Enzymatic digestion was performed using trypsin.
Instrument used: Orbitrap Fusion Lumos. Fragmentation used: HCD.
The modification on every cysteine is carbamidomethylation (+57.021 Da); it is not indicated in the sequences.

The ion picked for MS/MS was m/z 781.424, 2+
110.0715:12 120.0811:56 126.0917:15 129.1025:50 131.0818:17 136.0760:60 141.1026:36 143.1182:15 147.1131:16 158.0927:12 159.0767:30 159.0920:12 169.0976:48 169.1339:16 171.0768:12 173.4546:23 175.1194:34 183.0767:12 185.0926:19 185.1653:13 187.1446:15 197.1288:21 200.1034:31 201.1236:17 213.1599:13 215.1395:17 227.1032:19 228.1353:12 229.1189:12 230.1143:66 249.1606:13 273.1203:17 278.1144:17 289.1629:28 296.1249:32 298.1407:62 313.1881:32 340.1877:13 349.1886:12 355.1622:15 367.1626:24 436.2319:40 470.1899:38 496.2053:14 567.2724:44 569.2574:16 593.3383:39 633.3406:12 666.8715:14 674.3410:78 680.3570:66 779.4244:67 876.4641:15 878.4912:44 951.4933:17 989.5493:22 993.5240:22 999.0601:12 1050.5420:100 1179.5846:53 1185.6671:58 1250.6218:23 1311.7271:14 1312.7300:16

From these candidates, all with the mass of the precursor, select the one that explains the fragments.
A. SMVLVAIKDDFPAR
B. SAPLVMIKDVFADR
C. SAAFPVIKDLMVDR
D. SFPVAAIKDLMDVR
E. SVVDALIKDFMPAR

(C)
Totals of matched b and y ions: 1 for A, 2 for B, 9 for C, 4 for D and 1 for E.

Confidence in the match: confident, 99%
Matched peaks: {"230.1143": "b3", "1185.6671": "y10", "120.0811": "imm(F)", "593.3383": "y10(2+)", "175.1194": "y1", "159.0767": "b2", "989.5493": "y8", "131.0818": "a2", "273.1203": "y2-NH3", "876.4641": "y7", "666.8715": "y11(2+)", "633.3406": "y5", "158.0927": "y1-NH3"}
Probably co-isolated: ESPAEGDVVLMFGGR/2 at m/z 782.38, with y3 289.1629, y4 436.2319, y5 567.2724, y6 680.3570, y7 779.4244, y8 878.4912, y9 993.5240, y10 1050.5420, y11 1179.5846, y12 1250.6218